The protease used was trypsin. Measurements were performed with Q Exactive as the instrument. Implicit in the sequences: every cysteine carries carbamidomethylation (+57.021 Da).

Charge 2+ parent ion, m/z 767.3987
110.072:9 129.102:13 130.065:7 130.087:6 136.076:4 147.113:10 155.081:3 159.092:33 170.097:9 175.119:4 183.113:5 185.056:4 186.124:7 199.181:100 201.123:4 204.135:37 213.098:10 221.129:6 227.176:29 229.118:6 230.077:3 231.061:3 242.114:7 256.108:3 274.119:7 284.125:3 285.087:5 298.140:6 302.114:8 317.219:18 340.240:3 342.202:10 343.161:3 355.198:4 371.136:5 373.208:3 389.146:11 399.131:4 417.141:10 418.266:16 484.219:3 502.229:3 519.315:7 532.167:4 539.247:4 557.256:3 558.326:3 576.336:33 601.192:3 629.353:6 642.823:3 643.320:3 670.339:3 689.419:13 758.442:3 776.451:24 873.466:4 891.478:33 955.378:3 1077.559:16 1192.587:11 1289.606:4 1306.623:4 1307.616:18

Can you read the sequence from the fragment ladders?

The precursor ion (m/z 767.3987, charge 2+) has a neutral mass of 1532.783 Da.

The y-ion series, read from the C-terminus, with a start of 19.018 (water plus a proton):
y1 147.113: +128.095 = K
y2 204.135: +57.022 = G
y3 317.219: +113.084 = L/I
y4 418.266: +101.047 = T
y5 519.315: +101.049 = T
y6 576.336: +57.021 = G
y7 689.419: +113.083 = L/I
y8 776.451: +87.032 = S
y9 891.478: +115.027 = D
y10 1077.559: +186.081 = W
y11 1192.587: +115.028 = maybe D
y12 1307.616: +115.029 = D
Remaining mass between the last y ion and MH+: 226.17 = maybe L/I + L/I

b fragments, read from the N-terminus, starting with one proton (1.007):
b2 227.176: +226.169 = maybe L/I + L/I
b3 342.202: +115.026 = D

Partial sequence: <gap 226.169>D<gap 115.028>WDSLGTTLGK. Leu and Ile weigh the same, so both are written L.

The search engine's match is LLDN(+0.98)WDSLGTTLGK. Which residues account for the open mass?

Gap 226.169 -> LL (226.168)
Gap 115.028 -> N(+0.98) (115.027)
Calculated mass 1532.772 Da; observed 1532.783 Da.

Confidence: high
Explained peaks: 147.11 (y1 +K), 204.14 (y2 +G), 317.22 (y3 +L), 418.27 (y4 +T), 519.32 (y5 +T), 576.34 (y6 +G), 689.42 (y7 +L), 776.45 (y8 +S), 891.48 (y9 +D), 1077.56 (y10 +W), 1192.59 (y11 +N(+0.98)), 1307.62 (y12 +D), 227.18 (b2 +LL), 342.20 (b3 +D), 129.10 (y1-H2O), 130.09 (y1-NH3), 186.12 (y2-H2O), 558.33 (y6-H2O), 758.44 (y8-H2O), 873.47 (y9-H2O), 1289.61 (y12-H2O), 199.18 (a2), 183.11 (internal-SL-H2O), 201.12 (internal-SL), 229.12 (internal-LD), 231.06 (internal-DN(+0.98)), 274.12 (internal-N(+0.98)W-CO), 302.11 (internal-N(+0.98)W), 371.14 (internal-WDS-H2O), 373.21 (internal-LGTT), 389.15 (internal-WDS), 417.14 (internal-DN(+0.98)W), 502.23 (internal-WDSL), 532.17 (internal-DN(+0.98)WD), 159.09 (immonium W)